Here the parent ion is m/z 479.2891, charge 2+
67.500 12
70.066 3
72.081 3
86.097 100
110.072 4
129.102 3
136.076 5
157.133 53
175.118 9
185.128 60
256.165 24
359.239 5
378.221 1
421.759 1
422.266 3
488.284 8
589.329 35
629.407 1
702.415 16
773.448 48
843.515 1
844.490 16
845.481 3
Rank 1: LAALTEALR
Chance of being right: 0.99
Modified residues: none
Calculated monoisotopic mass: 956.5655 Da
Mass error: -1.9 ppm
Bond coverage: 7 of 8
Annotation: 86.097 = imm(L/I), 157.133 = a2, 175.118 = y1, 185.128 = b2, 256.165 = b3, 359.239 = y3, 378.221 = y7-18^2, 488.284 = y4, 589.329 = y5, 702.415 = y6, 773.448 = y7, 844.490 = y8

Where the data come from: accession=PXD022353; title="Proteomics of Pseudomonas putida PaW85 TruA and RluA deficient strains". The sample analysed here came from Pseudomonas putida KT2440. The proteins underwent trypsin digestion. Mass spectrometer used: LTQ Orbitrap XL.